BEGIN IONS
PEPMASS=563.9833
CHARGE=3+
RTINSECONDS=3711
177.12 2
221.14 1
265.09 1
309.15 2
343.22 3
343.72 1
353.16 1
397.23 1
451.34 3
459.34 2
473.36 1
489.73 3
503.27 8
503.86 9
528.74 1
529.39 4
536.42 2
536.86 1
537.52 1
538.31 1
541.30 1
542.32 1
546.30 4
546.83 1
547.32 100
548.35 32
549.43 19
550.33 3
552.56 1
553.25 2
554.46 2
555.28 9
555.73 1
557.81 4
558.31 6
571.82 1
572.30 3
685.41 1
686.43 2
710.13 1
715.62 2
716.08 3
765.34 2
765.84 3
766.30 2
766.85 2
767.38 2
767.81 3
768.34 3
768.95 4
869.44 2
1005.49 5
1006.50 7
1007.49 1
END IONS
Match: [+304.2071]-FDLMGHHPK[+304.2071]
Estimated confidence: likely, 80%
Other contenders: none in contention
Precursor neutral mass: 1688.928 Da
Labelled peaks: 503.27 b6++, 1005.49 b6, 343.22 y3++, 451.34 y1

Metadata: The biological material was derived from Streptomyces formicae. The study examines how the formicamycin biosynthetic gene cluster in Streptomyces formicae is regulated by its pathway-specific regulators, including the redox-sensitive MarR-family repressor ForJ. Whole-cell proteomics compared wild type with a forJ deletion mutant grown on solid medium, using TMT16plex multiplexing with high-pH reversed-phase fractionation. Digestion protease: trypsin. Instrument: Orbitrap Eclipse; fragmentation: CID. Fragments were measured at unit resolution, so match them within 0.5 m/z.